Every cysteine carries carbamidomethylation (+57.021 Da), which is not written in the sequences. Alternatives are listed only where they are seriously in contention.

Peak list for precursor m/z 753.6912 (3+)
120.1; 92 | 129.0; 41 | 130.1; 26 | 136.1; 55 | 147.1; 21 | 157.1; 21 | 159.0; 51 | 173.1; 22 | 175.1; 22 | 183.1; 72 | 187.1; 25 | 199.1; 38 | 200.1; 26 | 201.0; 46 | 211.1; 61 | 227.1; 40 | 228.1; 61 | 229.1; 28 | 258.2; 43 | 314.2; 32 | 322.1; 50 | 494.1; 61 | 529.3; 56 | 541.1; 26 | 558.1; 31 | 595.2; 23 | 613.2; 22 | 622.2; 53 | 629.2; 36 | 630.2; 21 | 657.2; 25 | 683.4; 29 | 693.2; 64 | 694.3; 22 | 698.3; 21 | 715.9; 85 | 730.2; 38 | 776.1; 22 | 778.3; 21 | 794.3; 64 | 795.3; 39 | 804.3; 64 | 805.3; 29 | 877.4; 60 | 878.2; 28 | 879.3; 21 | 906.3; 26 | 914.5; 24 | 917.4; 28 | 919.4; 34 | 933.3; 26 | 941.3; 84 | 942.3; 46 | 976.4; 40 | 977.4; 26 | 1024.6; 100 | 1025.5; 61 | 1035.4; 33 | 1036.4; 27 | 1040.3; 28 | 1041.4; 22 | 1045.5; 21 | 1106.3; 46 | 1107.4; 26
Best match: LNYTEDGLEAIVFTAQGDM(+15.99)R (high, 99%)
Chemical formula: C97H151N25O35S; Calculated mass: 2258.0525 Da; Error: -0.3 ppm; Explained intensity: 38%; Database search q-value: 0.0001; Species: Drosophila melanogaster; Neutral mass: 2258.052 Da; Residues whose order the peaks leave open: L1-N2, Y3-L8, G17-D18
Ions assigned: [(120.1, "F immonium"), (941.3, "y8"), (794.3, "y7"), (693.2, "y6"), (228.1, "b2"), (494.1, "y4"), (136.1, "Y immonium"), (622.2, "y5"), (322.1, "y2"), (1106.3, "b10"), (942.3, "y8 13C"), (795.3, "y7 13C"), (1035.4, "b9"), (1040.3, "y9"), (1036.4, "b9 13C"), (906.3, "b8"), (1107.4, "b10 13C"), (1041.4, "y9 13C"), (175.1, "y1"), (613.2, "y11++"), (694.3, "y6 13C"), (157.1, "y1-H2O")]

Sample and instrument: The study's record names Drosophila melanogaster and Homo sapiens. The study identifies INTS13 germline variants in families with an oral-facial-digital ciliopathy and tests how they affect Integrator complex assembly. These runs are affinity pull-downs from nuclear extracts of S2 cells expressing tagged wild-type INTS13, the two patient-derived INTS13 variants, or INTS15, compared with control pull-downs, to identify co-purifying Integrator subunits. Sample details: strain: S2. Enzyme used for proteolysis: trypsin. Acquisition instrument: Orbitrap Fusion. Fragments were measured at unit resolution, so match them within 0.5 m/z.